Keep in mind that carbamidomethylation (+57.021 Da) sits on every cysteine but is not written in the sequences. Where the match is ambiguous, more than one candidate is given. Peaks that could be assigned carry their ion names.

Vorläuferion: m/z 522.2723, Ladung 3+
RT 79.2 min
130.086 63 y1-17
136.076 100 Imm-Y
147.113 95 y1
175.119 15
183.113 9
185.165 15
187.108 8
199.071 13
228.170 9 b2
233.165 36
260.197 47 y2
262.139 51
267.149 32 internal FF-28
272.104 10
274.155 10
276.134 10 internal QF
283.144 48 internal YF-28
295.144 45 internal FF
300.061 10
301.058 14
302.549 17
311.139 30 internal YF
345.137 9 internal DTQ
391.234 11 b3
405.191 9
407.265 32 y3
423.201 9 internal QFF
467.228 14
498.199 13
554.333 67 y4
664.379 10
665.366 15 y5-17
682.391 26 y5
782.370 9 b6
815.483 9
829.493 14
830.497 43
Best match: VKYFEDTQFFIK (secure, 99%)
Mods: none
Formula: C77H109N15O20
Matched intensity: 67%
Source protein: DNA-damage-repair/toleration protein DRT102 family (KK1_011097, A0A151TXM0)
Residues: 265-276
Order taken from the database: V1-K2, F4-D6

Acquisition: Derived from Cajanus cajan. Experimental condition: material: leaf. Digested with trypsin. Instrument of acquisition: Q Exactive HF.